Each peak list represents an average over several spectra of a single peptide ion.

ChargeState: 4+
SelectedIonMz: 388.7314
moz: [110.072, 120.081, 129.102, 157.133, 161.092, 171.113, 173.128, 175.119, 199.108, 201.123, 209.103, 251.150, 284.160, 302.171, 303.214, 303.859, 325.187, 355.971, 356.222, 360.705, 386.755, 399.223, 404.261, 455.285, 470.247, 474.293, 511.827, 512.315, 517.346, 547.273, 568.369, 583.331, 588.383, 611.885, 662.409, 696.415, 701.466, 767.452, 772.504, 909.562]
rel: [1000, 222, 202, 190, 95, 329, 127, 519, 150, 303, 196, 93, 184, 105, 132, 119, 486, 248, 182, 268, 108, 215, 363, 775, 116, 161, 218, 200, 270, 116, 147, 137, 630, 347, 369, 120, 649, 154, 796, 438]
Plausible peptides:
1. MPTSLIHALALTKR (prob. 99%)
Mods: none | Theoretical neutral mass: 1550.8967 Da | Intensity explained: 82% | Cleavages seen: 13 of 13 | Source protein: Fumarate hydratase class II (fumC, P05042) | Protein positions: 40-53 | Taxon: Escherichia coli | Order not fixed by the main ion series: none
What each peak is: 110.072 = Imm-H, 171.113 = PT-CO internal, 173.128 = SL-CO internal, 175.119 = y(1), 199.108 = PT internal, 201.123 = SL internal, 209.103 = HA internal, 251.150 = IH internal, 284.160 = TSL-H2O internal, 302.171 = TSL internal, 303.214 = y(2), 303.859 = y(8) 3+, 355.971 = y(13) 4+, 356.222 = y(13) 4+ isotope, 386.755 = y(7) 2+, 399.223 = PTSL internal, 404.261 = y(3), 455.285 = y(8) 2+, 474.293 = y(13) 3+, 511.827 = y(9) 2+, 512.315 = PTSLI internal, 517.346 = y(4), 568.369 = y(10) 2+, 588.383 = y(5), 611.885 = y(11) 2+, 662.409 = y(12) 2+, 701.466 = y(6), 772.504 = y(7), 909.562 = y(8)

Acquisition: Sample species: Escherichia coli. Precursor fragmentation: HCD.